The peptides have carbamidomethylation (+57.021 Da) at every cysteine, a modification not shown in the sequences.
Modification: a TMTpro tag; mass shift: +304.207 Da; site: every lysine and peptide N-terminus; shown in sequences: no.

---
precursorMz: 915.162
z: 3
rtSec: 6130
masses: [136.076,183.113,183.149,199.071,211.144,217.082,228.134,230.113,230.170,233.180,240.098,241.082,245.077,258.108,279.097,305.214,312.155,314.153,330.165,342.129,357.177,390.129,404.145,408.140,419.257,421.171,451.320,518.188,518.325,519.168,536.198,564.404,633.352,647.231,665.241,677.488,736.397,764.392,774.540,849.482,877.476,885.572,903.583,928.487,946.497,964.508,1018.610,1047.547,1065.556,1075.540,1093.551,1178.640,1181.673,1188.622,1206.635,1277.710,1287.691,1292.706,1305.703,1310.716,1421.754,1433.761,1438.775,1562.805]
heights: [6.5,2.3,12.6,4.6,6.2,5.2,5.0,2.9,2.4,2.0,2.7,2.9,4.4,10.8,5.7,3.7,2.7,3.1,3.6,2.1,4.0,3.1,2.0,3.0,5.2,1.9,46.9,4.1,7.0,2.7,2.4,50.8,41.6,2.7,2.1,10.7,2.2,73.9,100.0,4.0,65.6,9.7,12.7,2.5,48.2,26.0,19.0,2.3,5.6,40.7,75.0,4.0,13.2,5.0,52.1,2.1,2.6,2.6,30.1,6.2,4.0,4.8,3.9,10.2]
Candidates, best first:
1) NVDMLSELVQEYDEPILK, high
Measured neutral mass: 2742.464 Da
Peaks accounted for: [(774.540, "y4"), (1093.551, "b7"), (764.392, "b4"), (877.476, "b5"), (1206.635, "b8"), (564.404, "y2"), (946.497, "b6-H2O"), (451.320, "y1"), (633.352, "b3"), (1075.540, "b7-H2O"), (1305.703, "b9"), (964.508, "b6"), (1018.610, "y6"), (1181.673, "y7"), (903.583, "y5"), (183.149, "internal-PI-CO"), (258.108, "internal-QE"), (677.488, "y3"), (1562.805, "b11"), (885.572, "y5-H2O"), (518.325, "b2"), (136.076, "immonium Y"), (1310.716, "y8"), (211.144, "internal-PI"), (279.097, "internal-YD"), (1065.556, "a7"), (217.082, "internal-SE"), (419.257, "b1"), (228.134, "internal-VQ"), (1188.622, "b8-H2O"), (1433.761, "b10"), (199.071, "internal-SE-H2O"), (245.077, "internal-DE"), (357.177, "internal-VQE"), (1178.640, "a8"), (1421.754, "y9-NH3"), (849.482, "a5"), (1438.775, "y9"), (305.214, "intact tag"), (330.165, "internal-LSE"), (390.129, "internal-EYD-H2O"), (408.140, "internal-EYD"), (230.113, "internal-QE-CO"), (240.098, "internal-QE-H2O"), (312.155, "internal-LSE-H2O"), (1292.706, "y8-H2O"), (1287.691, "b9-H2O"), (536.198, "internal-QEYD"), (1047.547, "y15-NH3++"), (736.397, "a4"), (1277.710, "a9"), (342.129, "internal-DEP"), (421.171, "internal-QEY")]

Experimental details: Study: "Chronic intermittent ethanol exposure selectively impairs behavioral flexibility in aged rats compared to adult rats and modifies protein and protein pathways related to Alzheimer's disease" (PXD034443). This one is from Rattus norvegicus. Recorded for this sample: material: hippocampus; time: aged (70 weeks old at start); tmt mix: ethanol gavage and water gavage rats; fraction: 21. Proteins were cut into peptides with trypsin. What were the spectra measured on? Q Exactive HF.